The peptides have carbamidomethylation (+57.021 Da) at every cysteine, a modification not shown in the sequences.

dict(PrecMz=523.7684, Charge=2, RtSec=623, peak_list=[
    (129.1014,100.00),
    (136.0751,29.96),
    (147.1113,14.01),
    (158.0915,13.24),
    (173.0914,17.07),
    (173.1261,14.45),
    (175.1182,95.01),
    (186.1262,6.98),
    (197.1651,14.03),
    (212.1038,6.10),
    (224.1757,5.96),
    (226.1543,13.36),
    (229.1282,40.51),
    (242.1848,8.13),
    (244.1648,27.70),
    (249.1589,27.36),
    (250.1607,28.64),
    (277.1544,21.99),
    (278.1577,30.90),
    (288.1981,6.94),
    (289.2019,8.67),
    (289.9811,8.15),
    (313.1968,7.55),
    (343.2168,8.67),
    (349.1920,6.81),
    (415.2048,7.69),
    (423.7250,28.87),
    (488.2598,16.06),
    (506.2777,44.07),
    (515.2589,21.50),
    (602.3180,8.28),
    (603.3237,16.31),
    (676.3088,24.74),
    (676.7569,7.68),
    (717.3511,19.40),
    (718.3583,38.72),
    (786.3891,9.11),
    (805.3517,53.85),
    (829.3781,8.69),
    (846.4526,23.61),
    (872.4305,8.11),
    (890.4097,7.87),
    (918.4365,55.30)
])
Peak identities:
ion	m/z
y1-H2O+	129.10
y1+	147.11
b2-H2O+	224.18
y2-H2O+	226.15
b2+	242.18
y2+	244.16
precursor-NH3++	515.26
y6+	676.31
y7+	805.35
y8+	918.44
Leading candidate: KLEGCTNPK
Est. probability: 99%
Modifications: only the fixed ones; Formula: C43H75N13O15S; Monoisotopic mass: 1045.5226 Da; Error: -0.4 ppm; Explained intensity: 34%; Cleavages seen: 5 of 8; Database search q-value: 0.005; Organism: Mus musculus; Order not shown by the fragments: G4-N7

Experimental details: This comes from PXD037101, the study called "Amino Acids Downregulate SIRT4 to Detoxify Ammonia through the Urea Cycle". The sample was sourced from Mus musculus. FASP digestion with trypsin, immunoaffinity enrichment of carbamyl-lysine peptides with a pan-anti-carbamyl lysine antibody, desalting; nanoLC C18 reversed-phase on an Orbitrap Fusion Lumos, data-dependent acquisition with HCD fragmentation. The protease used was trypsin. Instrument: Orbitrap Fusion Lumos, HCD.